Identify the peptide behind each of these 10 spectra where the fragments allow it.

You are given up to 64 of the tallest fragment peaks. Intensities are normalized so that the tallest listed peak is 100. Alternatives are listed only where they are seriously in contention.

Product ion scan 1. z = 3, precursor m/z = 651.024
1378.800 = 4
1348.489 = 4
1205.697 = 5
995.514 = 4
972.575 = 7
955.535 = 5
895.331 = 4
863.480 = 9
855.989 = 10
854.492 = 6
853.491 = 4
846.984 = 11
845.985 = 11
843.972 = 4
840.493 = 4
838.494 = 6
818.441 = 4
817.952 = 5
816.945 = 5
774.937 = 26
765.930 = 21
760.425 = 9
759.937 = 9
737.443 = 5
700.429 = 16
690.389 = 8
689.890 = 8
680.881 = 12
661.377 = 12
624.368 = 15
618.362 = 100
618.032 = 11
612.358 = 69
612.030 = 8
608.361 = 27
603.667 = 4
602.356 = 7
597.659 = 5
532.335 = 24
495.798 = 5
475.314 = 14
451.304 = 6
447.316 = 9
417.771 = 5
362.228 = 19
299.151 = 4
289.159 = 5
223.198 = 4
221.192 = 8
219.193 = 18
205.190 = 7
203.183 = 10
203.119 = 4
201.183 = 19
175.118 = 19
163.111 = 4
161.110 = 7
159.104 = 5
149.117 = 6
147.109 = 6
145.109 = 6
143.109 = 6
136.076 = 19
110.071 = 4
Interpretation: (+304.21)-GIGPAYSS(+79.97)K(+304.21)INR, favoured / (+304.21)-GIGPAYS(+79.97)SK(+304.21)INR, outside chance
Labelled peaks for the leading candidate: 175.118: y1 | 289.159: y2 | 417.771: y4++ | 362.228: b1 | 475.314: b2 | 532.335: b3 | 700.429: b5 | 863.480: b6 | 495.798: y6-H3PO4++ | 661.377: y9-H3PO4++ | 689.890: y10-H3PO4++ | 447.316: a2 | 618.362: prec-H3PO4+++ | 136.076: Y immonium | 690.389: y10-H3PO4++ M+1

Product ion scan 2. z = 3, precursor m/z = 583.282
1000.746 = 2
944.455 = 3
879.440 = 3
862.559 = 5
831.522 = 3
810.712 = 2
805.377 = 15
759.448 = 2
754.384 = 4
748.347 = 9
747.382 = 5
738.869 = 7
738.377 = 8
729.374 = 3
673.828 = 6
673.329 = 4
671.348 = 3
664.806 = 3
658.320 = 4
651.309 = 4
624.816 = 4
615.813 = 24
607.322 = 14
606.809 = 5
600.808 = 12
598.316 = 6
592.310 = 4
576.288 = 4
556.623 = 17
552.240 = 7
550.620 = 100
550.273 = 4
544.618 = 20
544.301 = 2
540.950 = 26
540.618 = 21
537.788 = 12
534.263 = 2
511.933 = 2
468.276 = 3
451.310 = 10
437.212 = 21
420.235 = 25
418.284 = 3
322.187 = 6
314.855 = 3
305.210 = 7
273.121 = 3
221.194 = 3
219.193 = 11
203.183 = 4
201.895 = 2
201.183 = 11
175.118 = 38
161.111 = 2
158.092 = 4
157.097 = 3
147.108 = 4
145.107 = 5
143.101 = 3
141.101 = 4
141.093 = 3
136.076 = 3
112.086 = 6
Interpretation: (+304.21)-DSS(+79.97)LRGPVDFDR, favoured / (+304.21)-DS(+79.97)SLRGPVDFDR, outside chance
Labelled peaks for the leading candidate: 175.118: y1 | 437.212: y3 | 552.240: y4 | 651.309: y5 | 805.377: y7 | 537.788: y9++ | 664.806: y11++ | 420.235: b1 | 158.092: y1-NH3 | 273.121: y2-NH3 | 944.455: y8-NH3 | 615.813: y11-H3PO4++ | 576.288: b3-H3PO4 | 607.322: b9-H3PO4++ | 738.377: b11-H3PO4++ | 550.620: prec-H3PO4+++ | 112.086: R-NH3 immonium | 305.210: cleaved tag

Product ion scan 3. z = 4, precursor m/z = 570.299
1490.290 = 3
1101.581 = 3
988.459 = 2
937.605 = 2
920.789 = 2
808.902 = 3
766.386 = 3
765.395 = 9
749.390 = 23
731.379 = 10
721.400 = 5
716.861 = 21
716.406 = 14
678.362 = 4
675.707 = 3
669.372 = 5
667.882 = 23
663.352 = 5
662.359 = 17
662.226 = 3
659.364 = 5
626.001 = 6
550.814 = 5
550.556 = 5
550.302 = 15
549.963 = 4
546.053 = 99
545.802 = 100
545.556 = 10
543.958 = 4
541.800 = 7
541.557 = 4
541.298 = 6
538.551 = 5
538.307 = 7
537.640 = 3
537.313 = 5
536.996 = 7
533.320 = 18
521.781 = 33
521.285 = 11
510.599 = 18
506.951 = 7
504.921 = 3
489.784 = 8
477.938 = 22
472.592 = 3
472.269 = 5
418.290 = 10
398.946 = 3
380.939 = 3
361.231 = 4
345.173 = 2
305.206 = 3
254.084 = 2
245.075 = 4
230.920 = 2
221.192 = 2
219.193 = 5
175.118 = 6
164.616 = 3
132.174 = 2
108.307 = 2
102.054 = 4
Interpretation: (+304.21)-LDESPPGFRSS(+79.97)NK(+304.21)R, uncertain / (+304.21)-LDESPPGFRS(+79.97)SNK(+304.21)R, uncertain
Labelled peaks for the leading candidate: 175.118: y1 | 361.231: y3++ | 716.861: y9++ | 765.395: y10++ | 510.599: y10+++ | 808.902: y11++ | 418.290: b1 | 533.320: b2 | 662.359: b3 | 749.390: b4 | 667.882: y9-H3PO4++ | 716.406: y10-H3PO4++ | 731.379: b4-H2O | 721.400: a4 | 545.802: prec-H3PO4++++ | 245.075: internal DE | 102.054: E immonium | 546.053: prec-H3PO4++++ M+1

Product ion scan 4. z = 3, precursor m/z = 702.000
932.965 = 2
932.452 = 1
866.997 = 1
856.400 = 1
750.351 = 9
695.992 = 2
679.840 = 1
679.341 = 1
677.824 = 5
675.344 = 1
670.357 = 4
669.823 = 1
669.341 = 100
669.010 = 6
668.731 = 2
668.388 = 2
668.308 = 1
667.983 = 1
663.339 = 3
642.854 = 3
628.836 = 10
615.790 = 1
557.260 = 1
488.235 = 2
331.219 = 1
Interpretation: (+304.21)-NSEDPGASSVASTVS(+79.97)RR, outside chance / (+304.21)-NSEDPGASSVAS(+79.97)TVSRR, outside chance / (+304.21)-NSEDPGASSVAST(+79.97)VSRR, outside chance
Labelled peaks for the leading candidate: 331.219: y2 | 856.400: y7 | 677.824: y13++ | 750.351: b4 | 628.836: y13-H3PO4++ | 669.341: prec-H3PO4+++ | 695.992: prec-H2O+++

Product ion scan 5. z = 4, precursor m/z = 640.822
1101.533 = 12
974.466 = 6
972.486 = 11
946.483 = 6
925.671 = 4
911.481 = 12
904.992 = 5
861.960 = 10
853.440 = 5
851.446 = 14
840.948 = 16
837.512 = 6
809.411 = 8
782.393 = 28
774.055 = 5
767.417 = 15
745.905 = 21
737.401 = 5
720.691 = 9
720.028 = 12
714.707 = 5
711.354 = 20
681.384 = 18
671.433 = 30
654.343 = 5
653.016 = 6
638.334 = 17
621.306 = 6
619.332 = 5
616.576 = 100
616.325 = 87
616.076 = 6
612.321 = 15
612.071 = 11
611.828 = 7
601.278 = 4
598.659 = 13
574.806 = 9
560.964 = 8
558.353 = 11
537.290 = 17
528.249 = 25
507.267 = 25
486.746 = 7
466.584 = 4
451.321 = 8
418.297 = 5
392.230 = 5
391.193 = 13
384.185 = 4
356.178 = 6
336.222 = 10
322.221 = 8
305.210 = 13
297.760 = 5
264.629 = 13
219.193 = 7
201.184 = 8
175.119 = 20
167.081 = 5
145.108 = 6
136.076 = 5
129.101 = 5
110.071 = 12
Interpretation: (+304.21)-SDFGAFK(+304.21)EYS(+79.97)VIHTDR, secure
Labelled peaks: 175.119: y1 | 391.193: y3 | 528.249: y4 | 264.629: y4++ | 507.267: b2 | 654.343: b3 | 711.354: b4 | 782.393: b5 | 681.384: b7++ | 745.905: b8++ | 809.411: y7-H3PO4 | 972.486: y8-H3PO4 | 486.746: y8-H3PO4++ | 1101.533: y9-H3PO4 | 767.417: y10-H3PO4++ | 840.948: y11-H3PO4++ | 904.992: y13-H3PO4++ | 737.401: b8-NH3++ | 861.960: b10-H3PO4++ | 911.481: b11-H3PO4++ | 616.325: prec-H3PO4++++ | 110.071: H immonium | 136.076: Y immonium | 305.210: cleaved tag | 616.576: prec-H3PO4++++ M+1

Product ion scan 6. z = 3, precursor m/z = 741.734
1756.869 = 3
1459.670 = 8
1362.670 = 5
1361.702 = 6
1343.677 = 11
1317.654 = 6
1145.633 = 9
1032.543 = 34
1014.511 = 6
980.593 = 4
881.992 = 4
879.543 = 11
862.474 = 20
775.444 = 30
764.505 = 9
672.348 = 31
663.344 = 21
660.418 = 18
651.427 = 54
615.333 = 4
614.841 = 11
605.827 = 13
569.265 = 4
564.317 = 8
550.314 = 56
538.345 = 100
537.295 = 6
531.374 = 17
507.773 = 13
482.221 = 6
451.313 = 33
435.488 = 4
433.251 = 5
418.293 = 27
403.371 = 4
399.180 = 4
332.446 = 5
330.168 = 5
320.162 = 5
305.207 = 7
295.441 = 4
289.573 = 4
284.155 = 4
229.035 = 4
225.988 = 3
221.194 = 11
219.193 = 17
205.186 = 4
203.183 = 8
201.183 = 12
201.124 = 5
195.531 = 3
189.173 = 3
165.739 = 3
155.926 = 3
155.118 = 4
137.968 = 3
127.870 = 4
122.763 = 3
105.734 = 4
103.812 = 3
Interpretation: (+304.21)-LLEDSTS(+79.97)LTDLLSK(+304.21), favoured / (+304.21)-LLEDST(+79.97)SLTDLLSK(+304.21), outside chance / (+304.21)-LLEDS(+79.97)TSLTDLLSK(+304.21), outside chance
Labelled peaks for the leading candidate: 451.313: y1 | 538.345: y2 | 651.427: y3 | 764.505: y4 | 879.543: y5 | 980.593: y6 | 1361.702: y9 | 418.293: b1 | 531.374: b2 | 660.418: b3 | 775.444: b4 | 862.474: b5 | 1459.670: b10 | 672.348: y9-H2O++ | 1032.543: b7-H3PO4 | 1145.633: b8-H3PO4 | 305.207: cleaved tag

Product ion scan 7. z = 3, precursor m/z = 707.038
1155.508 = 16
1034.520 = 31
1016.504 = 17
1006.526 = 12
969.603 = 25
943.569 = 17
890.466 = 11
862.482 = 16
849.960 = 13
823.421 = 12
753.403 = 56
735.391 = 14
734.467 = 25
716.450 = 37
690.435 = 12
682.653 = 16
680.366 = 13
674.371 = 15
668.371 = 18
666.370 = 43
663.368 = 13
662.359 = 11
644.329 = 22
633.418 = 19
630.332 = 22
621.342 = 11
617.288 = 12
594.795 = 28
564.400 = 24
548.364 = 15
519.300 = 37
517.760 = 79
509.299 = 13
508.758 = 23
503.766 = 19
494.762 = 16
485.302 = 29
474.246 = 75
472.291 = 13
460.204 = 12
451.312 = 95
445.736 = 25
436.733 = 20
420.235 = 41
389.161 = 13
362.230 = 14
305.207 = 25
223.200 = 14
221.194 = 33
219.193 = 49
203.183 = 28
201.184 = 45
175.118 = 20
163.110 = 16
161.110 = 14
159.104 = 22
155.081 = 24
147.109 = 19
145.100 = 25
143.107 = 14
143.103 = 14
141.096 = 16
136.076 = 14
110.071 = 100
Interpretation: (+304.21)-DVFSHGSPGVTS(+79.97)LK(+304.21), probable
Labelled peaks: 451.312: y1 | 564.400: y2 | 494.762: y6++ | 420.235: b1 | 519.300: b2 | 666.370: b3 | 753.403: b4 | 890.466: b5 | 445.736: b5++ | 474.246: b6++ | 1034.520: b7 | 517.760: b7++ | 594.795: b9++ | 644.329: b10++ | 633.418: y3-H3PO4 | 734.467: y4-H3PO4 | 735.391: b4-H2O | 436.733: b5-H2O++ | 1016.504: b7-H2O | 508.758: b7-H2O++ | 674.371: prec-H3PO4+++ | 155.081: internal PG | 110.071: H immonium

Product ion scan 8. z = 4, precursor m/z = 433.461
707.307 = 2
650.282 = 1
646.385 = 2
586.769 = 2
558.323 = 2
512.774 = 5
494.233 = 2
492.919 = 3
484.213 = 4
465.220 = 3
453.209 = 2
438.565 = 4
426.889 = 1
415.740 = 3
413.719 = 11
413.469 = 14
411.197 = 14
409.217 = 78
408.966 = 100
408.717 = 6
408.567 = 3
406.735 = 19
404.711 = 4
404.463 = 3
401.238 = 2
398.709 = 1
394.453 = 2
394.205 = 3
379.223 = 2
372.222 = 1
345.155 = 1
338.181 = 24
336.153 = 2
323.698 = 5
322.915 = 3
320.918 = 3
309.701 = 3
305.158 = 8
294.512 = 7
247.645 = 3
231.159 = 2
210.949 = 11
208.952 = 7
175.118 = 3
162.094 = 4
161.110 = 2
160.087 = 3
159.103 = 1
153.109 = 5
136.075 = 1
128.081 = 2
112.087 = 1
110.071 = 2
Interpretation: (+304.21)-RGGAPS(+79.97)PDRDYR, secure
Labelled peaks: 175.118: y1 | 338.181: y2 | 453.209: y3 | 305.158: y4++ | 411.197: y6++ | 231.159: b1++ | 646.385: b4 | 323.698: b4++ | 372.222: b5++ | 465.220: b10+++ | 707.307: y5-NH3 | 494.233: y8-H3PO4++ | 586.769: y11-H3PO4++ | 558.323: b3-NH3 | 406.735: b6-H3PO4++ | 512.774: b8-H3PO4++ | 408.966: prec-H3PO4++++ | 484.213: internal PDRD | 112.087: R-NH3 immonium | 136.075: Y immonium | 409.217: prec-H3PO4++++ M+1

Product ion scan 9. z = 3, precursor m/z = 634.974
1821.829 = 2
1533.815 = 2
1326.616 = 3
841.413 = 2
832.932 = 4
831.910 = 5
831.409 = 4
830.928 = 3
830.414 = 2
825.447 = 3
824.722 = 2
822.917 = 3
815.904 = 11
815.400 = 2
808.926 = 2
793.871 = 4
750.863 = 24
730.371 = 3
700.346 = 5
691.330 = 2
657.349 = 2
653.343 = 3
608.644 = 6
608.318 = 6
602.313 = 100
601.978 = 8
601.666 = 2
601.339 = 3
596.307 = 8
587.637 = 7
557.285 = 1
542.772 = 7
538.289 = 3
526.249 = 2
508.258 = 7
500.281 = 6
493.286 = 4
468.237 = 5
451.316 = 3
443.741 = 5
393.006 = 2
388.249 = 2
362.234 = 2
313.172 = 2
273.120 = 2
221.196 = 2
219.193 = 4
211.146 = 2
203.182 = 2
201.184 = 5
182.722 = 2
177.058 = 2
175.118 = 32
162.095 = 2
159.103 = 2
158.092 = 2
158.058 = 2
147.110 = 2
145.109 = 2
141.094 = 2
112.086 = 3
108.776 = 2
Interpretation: (+304.21)-TSIDS(+79.97)ERETPIDR, secure
Labelled peaks: 175.118: y1 | 500.281: y4 | 601.339: y5 | 730.371: y6 | 443.741: y7++ | 508.258: y8++ | 493.286: b2 | 158.092: y1-NH3 | 273.120: y2-NH3 | 542.772: y9-H3PO4++ | 700.346: y12-H3PO4++ | 538.289: b7-H3PO4++ | 653.343: b9-H3PO4++ | 815.904: b12-H3PO4++ | 602.313: prec-H3PO4+++ | 112.086: R-NH3 immonium

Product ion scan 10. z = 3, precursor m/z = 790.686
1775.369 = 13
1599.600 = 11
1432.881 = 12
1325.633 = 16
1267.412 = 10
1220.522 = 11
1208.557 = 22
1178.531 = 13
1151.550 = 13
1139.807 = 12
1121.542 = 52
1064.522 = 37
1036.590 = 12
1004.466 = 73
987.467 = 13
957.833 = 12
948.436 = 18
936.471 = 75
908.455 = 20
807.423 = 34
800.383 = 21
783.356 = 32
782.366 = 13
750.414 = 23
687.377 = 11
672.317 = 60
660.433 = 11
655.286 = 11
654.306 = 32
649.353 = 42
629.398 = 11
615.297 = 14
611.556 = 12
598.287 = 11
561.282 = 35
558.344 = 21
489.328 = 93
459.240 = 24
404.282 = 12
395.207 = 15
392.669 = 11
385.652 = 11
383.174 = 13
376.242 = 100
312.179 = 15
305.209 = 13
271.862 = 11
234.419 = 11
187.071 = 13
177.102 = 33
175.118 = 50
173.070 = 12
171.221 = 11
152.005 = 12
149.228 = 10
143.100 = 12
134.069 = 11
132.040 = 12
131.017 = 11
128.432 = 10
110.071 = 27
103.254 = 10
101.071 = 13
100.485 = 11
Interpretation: (+304.21)-ALC(+57.02)TGEQGFGFQGSS(+79.97)FHR, favoured / (+304.21)-ALC(+57.02)TGEQGFGFQGS(+79.97)SFHR, outside chance
Labelled peaks for the leading candidate: 175.118: y1 | 312.179: y2 | 459.240: y3 | 385.652: y6++ | 376.242: b1 | 489.328: b2 | 649.353: b3 | 750.414: b4 | 807.423: b5 | 936.471: b6 | 1064.522: b7 | 1121.542: b8 | 1325.633: b10 | 615.297: y5-H3PO4 | 672.317: y6-H3PO4 | 800.383: y7-H3PO4 | 1004.466: y9-H3PO4 | 1151.550: y10-H3PO4 | 1208.557: y11-H3PO4 | 187.071: internal GE | 101.071: Q immonium | 110.071: H immonium | 305.209: cleaved tag

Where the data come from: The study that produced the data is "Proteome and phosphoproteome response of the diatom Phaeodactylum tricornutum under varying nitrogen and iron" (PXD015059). Source species: Phaeodactylum tricornutum. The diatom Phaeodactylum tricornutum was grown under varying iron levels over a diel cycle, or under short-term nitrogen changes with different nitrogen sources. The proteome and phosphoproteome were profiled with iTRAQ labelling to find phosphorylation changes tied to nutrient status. Digestion was done with trypsin. Data were collected on LTQ Orbitrap Velos.